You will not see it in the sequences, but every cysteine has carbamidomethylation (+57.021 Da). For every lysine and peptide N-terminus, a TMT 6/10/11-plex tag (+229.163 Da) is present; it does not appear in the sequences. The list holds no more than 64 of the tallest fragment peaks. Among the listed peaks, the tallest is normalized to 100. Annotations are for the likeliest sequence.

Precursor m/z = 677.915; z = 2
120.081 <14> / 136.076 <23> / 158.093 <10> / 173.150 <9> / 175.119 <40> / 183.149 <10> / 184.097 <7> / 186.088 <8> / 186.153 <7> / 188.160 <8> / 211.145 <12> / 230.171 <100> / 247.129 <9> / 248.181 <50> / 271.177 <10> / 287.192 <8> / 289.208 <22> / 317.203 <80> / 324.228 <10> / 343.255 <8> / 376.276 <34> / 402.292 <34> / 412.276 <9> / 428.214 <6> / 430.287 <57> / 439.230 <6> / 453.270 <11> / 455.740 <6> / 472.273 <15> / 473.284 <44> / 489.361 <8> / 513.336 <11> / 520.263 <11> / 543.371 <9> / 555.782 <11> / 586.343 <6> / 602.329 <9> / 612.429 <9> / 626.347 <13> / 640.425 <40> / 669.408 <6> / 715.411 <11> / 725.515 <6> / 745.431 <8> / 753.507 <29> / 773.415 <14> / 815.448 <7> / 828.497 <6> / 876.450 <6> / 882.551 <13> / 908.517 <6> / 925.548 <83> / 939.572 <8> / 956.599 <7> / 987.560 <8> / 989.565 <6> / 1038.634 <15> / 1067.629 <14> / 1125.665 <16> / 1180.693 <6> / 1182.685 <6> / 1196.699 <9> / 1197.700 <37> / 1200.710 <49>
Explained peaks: 175.119 y1 | 473.284 y4 | 602.329 y5 | 715.411 y6 | 828.497 y7 | 925.548 y8 | 1038.634 y9 | 317.203 b1 | 430.287 b2 | 640.425 b4 | 753.507 b5 | 882.551 b6 | 939.572 b7 | 1067.629 b8 | 158.093 y1-NH3 | 271.177 y2-NH3 | 908.517 y8-NH3 | 412.276 b2-H2O | 289.208 a1 | 402.292 a2 | 612.429 a4 | 725.515 a5 | 669.408 prec-NH3++ | 183.149 int LP-CO | 186.088 int GQ | 211.145 int LP | 324.228 int LPL | 428.214 int LEGQ | 453.270 int PLLE | 230.171 intact tag
Sequences that fit:
#1 SLPLLEGQIR: 99%
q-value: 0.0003; Organism: Homo sapiens

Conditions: The sample analysed here came from Homo sapiens. Sample details: material: lung tissue; clinical group: never-smoker lung adenocarcinoma without EGFR or ALK alteration; extract: tryptic peptides, high-pH reversed-phase fraction, global proteome; fraction: 10. Peptides were produced with trypsin as the protease. Which instrument and fragmentation? Q Exactive and HCD.